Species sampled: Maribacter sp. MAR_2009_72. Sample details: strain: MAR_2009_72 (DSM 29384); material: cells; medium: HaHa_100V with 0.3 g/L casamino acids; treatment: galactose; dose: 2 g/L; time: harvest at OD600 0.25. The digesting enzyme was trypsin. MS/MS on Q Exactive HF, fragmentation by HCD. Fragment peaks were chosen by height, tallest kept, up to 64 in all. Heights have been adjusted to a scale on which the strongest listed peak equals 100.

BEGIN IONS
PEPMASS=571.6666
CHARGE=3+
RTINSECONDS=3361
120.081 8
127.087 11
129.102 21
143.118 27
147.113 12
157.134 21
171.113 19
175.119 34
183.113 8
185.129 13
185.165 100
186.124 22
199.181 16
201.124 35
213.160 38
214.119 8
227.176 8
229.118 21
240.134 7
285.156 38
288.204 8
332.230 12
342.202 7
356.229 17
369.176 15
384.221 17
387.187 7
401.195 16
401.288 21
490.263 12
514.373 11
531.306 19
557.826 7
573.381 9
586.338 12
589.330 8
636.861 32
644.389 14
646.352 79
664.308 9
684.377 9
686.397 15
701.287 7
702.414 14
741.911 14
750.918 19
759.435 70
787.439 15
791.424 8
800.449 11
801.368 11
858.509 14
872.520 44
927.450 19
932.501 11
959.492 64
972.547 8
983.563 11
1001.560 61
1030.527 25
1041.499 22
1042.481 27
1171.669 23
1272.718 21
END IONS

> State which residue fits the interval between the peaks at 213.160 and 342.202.
Peak-to-peak difference 129.042; matches glutamate (E), residue mass 129.043.

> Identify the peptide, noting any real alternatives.
IVEVTGIEGLEQLGKK, probability 98%

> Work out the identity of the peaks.
129.102 y1-H2O, 147.113 y1, 185.165 a2, 213.160 b2, 332.230 y3, 342.202 b3, 387.187 int EVTG, 557.826 y10++, 586.338 y11++, 636.861 y12++, 686.397 y13++, 702.414 y6, 741.911 y14-H2O++, 750.918 y14++, 800.449 y15++, 872.520 y8, 1001.560 y9, 1171.669 y11, 1272.718 y12
Apparently also in the isolation window: ILDRGEAGDNVGILLR/3 at m/z 570.99, with 175.119 y1, 227.176 b2, 288.204 y2, 401.288 y3, 514.373 y4, 927.450 b9, 1041.499 b10